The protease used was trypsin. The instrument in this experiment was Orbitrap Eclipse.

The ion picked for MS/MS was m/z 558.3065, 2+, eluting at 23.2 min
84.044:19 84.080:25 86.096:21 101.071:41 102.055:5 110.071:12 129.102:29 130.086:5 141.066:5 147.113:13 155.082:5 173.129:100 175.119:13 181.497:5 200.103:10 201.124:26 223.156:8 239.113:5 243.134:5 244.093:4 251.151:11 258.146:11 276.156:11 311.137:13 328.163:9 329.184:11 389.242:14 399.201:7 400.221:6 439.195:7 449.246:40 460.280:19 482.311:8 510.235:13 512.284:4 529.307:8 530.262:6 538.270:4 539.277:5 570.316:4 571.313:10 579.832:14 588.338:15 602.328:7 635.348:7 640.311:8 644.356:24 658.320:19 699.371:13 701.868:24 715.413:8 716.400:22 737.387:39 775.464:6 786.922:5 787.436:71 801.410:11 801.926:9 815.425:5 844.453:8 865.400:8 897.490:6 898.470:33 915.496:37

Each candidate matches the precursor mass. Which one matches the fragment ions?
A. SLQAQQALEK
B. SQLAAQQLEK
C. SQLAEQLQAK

It is A, SLQAQQALEK.

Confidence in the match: secure, 99%
Peak assignments: 84.044 [immonium E-18]; 84.080 [immonium K-17]; 86.096 [immonium L/I]; 101.071 [immonium Q]; 102.055 [immonium E]; 129.102 [y1-18]; 130.086 [y1-17]; 147.113 [y1]; 173.129 [a2]; 200.103 [internal QA]; 201.124 [b2]; 243.134 [internal LE]; 258.146 [y2-18]; 276.156 [y2]; 328.163 [internal QAQ]; 329.184 [b3]; 389.242 [y3]; 399.201 [internal AQQA]; 400.221 [b4]; 449.246 [y8-18^2+]; 460.280 [y4]; 571.313 [y5-17]; 588.338 [y5]; 699.371 [y6-17]; 716.400 [y6]; 787.436 [y7]; 897.490 [y8-18]; 898.470 [y8-17]; 915.496 [y8]